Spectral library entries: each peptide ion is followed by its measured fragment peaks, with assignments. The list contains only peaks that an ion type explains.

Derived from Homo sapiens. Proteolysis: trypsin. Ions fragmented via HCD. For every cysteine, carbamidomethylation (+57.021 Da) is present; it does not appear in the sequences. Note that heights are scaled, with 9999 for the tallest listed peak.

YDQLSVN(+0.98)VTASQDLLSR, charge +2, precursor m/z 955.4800
136.076/3839 "Y immonium"
175.120/1765 "y1"
201.124/630 "internal-LS"
214.155/438 "internal-QL-CO"
242.150/610 "internal-QL"
244.094/1131 "internal-DQ"
262.152/950 "y2"
279.098/1804 "b2"
357.178/973 "internal-DQL"
375.237/646 "y3"
407.156/6439 "b3"
488.318/1841 "y4"
520.242/2146 "b4"
589.258/601 "b5-H2O"
731.399/754 "y6"
818.442/2957 "y7"
889.471/3257 "y8"
990.524/8860 "y9"
1089.592/3904 "y10"
1204.619/9999 "y11"
1303.678/4139 "y12"
1390.726/9273 "y13"
1503.804/1675 "y14"
Probability: 0.99

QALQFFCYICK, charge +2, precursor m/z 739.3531
120.081/4178 "F immonium"
129.102/3915 "y1-H2O"
130.086/1285 "y1-NH3"
136.076/5346 "Y immonium"
147.113/4334 "y1"
172.108/3650 "a2"
182.092/2141 "b2-H2O"
200.103/5243 "b2"
242.149/3646 "internal-LQ"
295.176/881 "b3-H2O"
296.160/3598 "b3-NH3"
307.143/8261 "y2"
313.187/5845 "b3"
420.228/2904 "y3"
424.221/2534 "b4-NH3"
571.287/2183 "b5-NH3"
730.348/9999 "precursor-H2O++"
743.320/3889 "y5"
890.389/6255 "y6"
1037.456/8229 "y7"
1148.484/1329 "y8-NH3"
Probability: 0.99